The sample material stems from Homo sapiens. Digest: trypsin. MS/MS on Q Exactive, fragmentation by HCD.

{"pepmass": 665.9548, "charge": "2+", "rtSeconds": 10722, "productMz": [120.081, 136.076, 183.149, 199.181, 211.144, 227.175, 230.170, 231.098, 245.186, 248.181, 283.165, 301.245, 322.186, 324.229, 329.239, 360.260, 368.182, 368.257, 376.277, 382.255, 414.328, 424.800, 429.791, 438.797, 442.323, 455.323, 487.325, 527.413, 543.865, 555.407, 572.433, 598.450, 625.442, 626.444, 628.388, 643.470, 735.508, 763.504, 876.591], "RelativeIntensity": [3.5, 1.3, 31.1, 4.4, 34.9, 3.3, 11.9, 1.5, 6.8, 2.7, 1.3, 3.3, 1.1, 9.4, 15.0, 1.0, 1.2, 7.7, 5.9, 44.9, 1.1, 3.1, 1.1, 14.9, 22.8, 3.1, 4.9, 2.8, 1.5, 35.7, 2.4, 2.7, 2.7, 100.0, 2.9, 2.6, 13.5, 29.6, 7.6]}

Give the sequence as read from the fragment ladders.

A neutral mass of 1329.895 Da follows from the precursor at m/z 665.9548 with charge 2+.

b ladder, starting at 1.007 for a proton, read from the N-terminus:
b1 329.239: +328.232 = V with the terminal +229.16
b2 442.323: +113.084 = L/I
b3 555.407: +113.084 = L/I
b4 626.444: +71.037 = A
b5 763.504: +137.060 = H
b6 876.591: +113.087 = L/I
Delta mass, final b ion to full peptide (MH+ minus water): 436.30 = a gap, left open

Putting the steps together: [TMT6plex]-VLLAHL[436.30]. This is not a full sequence. Read L as L or I.

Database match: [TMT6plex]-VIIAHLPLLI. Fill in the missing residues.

436.30: PLLI, 436.305 by calculation
Peptide mass: 1329.895 Da (calculated).

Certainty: 99%
Peak labels: 183.15 (internal LP-28), 211.14 (internal LP), 227.18 (y2-18), 230.17 (intact tag), 245.19 (y2), 301.25 (a1), 322.19 (internal IAH), 324.23 (internal LPL), 329.24 (b1), 382.26 (b5^2), 414.33 (a2), 429.79 (b6-18^2), 438.80 (b6^2), 442.32 (b2), 455.32 (y4), 487.33 (b7^2), 527.41 (a3), 543.87 (b8^2), 555.41 (b3), 598.45 (a4), 626.44 (b4), 735.51 (a5), 763.50 (b5), 876.59 (b6)